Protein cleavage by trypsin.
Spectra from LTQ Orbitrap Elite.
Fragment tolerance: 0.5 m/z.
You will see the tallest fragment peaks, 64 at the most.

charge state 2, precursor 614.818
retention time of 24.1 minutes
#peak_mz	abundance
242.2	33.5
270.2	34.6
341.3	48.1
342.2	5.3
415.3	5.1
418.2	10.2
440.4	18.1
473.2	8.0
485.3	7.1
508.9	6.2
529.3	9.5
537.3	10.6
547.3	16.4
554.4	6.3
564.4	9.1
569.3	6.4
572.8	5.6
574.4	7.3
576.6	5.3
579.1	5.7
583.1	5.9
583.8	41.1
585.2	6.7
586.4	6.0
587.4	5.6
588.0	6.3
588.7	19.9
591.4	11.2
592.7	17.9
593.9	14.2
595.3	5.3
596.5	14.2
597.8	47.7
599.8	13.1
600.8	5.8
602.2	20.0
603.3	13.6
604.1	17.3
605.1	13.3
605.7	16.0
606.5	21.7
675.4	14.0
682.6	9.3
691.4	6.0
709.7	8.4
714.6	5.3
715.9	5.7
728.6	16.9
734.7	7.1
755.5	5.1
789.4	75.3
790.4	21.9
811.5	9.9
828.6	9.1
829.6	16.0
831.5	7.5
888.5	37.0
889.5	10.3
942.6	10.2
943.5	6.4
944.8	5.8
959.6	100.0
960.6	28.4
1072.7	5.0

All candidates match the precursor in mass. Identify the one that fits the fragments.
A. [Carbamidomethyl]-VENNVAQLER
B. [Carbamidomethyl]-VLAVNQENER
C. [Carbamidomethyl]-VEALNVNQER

B fits best.

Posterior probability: 0.85
Peak annotations: 242.2 (a2) | 270.2 (b2) | 341.3 (b3) | 418.2 (y3) | 440.4 (b4) | 529.3 (y4-H2O) | 547.3 (y4) | 554.4 (b5) | 605.7 (precursor-H2O++) | 675.4 (y5) | 682.6 (b6) | 789.4 (y6) | 790.4 (y6 M+1) | 811.5 (b7) | 888.5 (y7) | 889.5 (y7 M+1) | 959.6 (y8) | 960.6 (y8 M+1) | 1072.7 (y9)